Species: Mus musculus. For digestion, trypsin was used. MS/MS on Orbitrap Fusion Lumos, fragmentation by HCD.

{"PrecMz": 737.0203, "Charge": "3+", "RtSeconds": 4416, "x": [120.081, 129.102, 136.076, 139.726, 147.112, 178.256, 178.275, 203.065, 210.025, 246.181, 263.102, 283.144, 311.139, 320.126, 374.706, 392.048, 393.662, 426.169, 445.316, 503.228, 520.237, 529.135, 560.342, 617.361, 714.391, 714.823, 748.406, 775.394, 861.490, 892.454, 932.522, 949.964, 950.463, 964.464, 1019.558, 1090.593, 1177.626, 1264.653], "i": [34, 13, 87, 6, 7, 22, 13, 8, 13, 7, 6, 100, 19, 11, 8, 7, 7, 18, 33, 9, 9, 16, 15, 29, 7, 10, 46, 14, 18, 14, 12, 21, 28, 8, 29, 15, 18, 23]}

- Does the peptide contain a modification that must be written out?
  Yes - deamidation on N17.

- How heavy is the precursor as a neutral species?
  2208.039 Da, which is the difference m/z − 1.00728 multiplied by 3.

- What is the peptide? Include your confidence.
  YFDSFGDLSSASAIMGN[+0.9840]AKVK
Confidence: 98%
Other contenders: none in contention

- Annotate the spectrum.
  120.081: imm. F, 129.102: y(1)-H2O, 136.076: imm. Y, 147.112: y(1), 203.065: internal DS, 246.181: y(2), 263.102: internal FD, 283.144: a(2), 311.139: b(2), 320.126: internal FGD, 374.706: y(7)^2, 426.169: b(3), 445.316: y(4), 560.342: y(5), 617.361: y(6), 748.406: y(7), 775.394: y(16)^2, 861.490: y(8), 892.454: y(18)^2, 932.522: y(9), 949.964: y(19)^2, 950.463: y(19)^2 13C, 1019.558: y(10), 1090.593: y(11), 1177.626: y(12), 1264.653: y(13)

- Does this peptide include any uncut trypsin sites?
  It contains 1, located after K19.